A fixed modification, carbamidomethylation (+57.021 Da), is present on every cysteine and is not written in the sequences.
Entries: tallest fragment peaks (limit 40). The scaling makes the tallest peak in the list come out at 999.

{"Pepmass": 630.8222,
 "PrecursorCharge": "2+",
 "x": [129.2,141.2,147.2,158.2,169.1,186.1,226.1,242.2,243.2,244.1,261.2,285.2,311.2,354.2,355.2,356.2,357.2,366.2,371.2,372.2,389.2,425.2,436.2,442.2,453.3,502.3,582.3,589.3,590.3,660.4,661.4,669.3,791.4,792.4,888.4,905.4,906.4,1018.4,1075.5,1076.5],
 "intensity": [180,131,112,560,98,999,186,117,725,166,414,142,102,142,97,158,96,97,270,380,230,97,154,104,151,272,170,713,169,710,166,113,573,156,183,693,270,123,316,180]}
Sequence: NAGLNMASLQNK
Match confidence: 99%
Molecular formula: C51H89N17O18S | Monoisotopic mass: 1259.6292 Da | Mass error: +0.5 ppm | Bonds covered: 10 of 11 | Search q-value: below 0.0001 | Protein: Phosphate-binding protein (Tery_3537, Q10YQ0) | Taxon: Trichodesmium erythraeum
Explained peaks:
147.2	y1
261.2	y2
389.2	y3
502.3	y4
589.3	y5
660.4	y6
791.4	y7
905.4	y8
1018.4	y9
1075.5	y10
186.1	b2
243.2	b3
356.2	b4
129.2	y1-H2O
371.2	y3-H2O
372.2	y3-NH3
888.4	y8-NH3
169.1	b2-NH3
226.1	b3-NH3
453.3	b5-NH3
158.2	a2
442.2	a5
590.3	y5 isotope
661.4	y6 isotope
792.4	y7 isotope
906.4	y8 isotope
1076.5	y10 isotope

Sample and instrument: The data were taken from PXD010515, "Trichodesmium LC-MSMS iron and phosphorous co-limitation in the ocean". This sample is of Trichodesmium erythraeum IMS101 origin. Sample details: strain: IMS101. Proteolysis: trypsin. For these measurements the instrument was Orbitrap Fusion. MS2 resolution: low (0.5 m/z tolerance).